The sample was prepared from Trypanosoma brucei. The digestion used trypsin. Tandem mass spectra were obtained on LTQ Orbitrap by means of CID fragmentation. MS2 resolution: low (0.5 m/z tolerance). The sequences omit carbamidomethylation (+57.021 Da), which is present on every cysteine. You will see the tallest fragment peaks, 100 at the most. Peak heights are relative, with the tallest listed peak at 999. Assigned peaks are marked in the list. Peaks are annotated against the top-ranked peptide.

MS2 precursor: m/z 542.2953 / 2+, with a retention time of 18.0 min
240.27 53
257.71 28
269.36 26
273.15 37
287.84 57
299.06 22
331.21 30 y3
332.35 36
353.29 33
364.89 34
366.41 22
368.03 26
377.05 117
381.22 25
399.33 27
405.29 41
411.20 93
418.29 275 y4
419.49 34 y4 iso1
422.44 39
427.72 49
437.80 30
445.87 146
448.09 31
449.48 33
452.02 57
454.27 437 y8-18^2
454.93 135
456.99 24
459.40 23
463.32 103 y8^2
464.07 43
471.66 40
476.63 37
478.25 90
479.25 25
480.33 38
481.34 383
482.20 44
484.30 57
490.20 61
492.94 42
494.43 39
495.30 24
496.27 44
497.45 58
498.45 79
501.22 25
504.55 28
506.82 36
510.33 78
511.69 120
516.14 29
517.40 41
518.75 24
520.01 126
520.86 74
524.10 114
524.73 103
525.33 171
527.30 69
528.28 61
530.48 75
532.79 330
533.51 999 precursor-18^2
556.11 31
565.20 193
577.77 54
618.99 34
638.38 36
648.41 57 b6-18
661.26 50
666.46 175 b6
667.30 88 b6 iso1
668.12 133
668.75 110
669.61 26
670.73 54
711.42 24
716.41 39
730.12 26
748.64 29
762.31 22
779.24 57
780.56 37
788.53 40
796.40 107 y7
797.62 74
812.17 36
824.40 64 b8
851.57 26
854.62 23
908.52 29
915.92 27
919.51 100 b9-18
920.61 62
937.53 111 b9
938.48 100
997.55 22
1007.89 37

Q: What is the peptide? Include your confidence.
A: SAEQLHSALK [confident, 99%]

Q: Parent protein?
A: Probable eukaryotic initiation factor 4A (Tb09.211.3510, Q38DF6), residues 550 to 559.

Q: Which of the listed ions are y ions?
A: y3, y4, y7 and y8.